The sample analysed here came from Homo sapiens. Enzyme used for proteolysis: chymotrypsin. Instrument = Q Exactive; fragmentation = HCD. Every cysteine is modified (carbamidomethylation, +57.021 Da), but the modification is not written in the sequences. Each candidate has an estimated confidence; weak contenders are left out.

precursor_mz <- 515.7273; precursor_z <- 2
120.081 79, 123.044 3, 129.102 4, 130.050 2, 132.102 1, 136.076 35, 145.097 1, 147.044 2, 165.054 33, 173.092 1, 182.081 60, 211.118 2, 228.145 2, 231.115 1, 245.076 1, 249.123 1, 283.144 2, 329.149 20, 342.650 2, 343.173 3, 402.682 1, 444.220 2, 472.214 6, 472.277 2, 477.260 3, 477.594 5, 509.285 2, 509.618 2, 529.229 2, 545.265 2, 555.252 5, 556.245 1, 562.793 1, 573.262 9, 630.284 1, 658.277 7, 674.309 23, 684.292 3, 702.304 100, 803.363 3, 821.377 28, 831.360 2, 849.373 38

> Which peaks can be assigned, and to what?
182.081 is y1+ +Y; 329.149 is y2+ +F; 228.145 is b2+ +AR; 343.173 is b3+ +D; 472.214 is b4+ +E; 573.262 is b5+ +T; 702.304 is b6+ +E; 849.373 is b7+ +F; 211.118 is b2-NH3+; 555.252 is b5-H2O+; 684.292 is b6-H2O+; 342.650 is b6-H2O++; 831.360 is b7-H2O+; 444.220 is a4+; 545.265 is a5+; 674.309 is a6+; 821.377 is a7+; 245.076 is internal-DE; 120.081 is immonium F; 136.076 is immonium Y

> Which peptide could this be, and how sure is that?
ARDETEFY
Match confidence: near certain

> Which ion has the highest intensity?
The peak at m/z 702.304 is the ion b6+, which here means the first 6 residues (ARDETE), charge 1+.

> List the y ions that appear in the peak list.
y1 and y2.

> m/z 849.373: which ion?
Peak m/z 849.373 -> b7+: the first 7 residues (ARDETEF), charge 1+.